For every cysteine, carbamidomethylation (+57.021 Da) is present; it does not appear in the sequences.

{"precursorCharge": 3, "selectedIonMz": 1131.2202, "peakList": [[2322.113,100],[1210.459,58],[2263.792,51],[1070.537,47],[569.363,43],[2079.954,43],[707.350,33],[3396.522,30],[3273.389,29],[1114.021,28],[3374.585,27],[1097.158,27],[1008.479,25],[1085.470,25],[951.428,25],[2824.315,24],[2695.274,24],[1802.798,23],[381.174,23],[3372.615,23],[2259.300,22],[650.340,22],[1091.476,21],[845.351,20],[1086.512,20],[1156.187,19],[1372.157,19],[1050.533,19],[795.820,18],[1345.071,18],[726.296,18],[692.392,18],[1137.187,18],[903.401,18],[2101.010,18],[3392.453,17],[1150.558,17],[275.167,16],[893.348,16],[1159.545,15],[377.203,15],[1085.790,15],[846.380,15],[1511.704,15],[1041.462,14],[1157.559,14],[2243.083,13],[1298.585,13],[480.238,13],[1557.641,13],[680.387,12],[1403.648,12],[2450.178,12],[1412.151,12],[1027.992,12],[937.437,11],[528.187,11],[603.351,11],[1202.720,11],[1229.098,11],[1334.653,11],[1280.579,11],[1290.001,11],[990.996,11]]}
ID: ATVVVVEDEQPGPSTFKEEGAAAAATEGTTATEK (90%)
Monoisotopic mass: 3390.6315 Da
Precursor error: +2.2 ppm
Taxon: Mus musculus
Measured neutral mass: 3390.639 Da
Residues the ladder does not order: A1-V6, E7-E9, P11-A22, T26-E27, T29-A31, T32-K34
Peak assignments: {"377.203": "y3", "650.340": "y6", "707.350": "y7", "937.437": "y9", "1008.479": "y10", "1150.558": "y12", "2322.113": "y24", "2450.178": "y25", "1412.151": "y28^2", "569.363": "b6", "1070.537": "b10", "1403.648": "y28-NH3^2", "680.387": "b7-H2O", "1334.653": "b27-NH3^2"}

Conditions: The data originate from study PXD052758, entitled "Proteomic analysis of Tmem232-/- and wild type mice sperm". The biological material was derived from Mus musculus. Enzyme used for proteolysis: trypsin. Measurements were performed with timsTOF Pro as the instrument. Charge deconvolution was applied to those fragments whose charge was readable.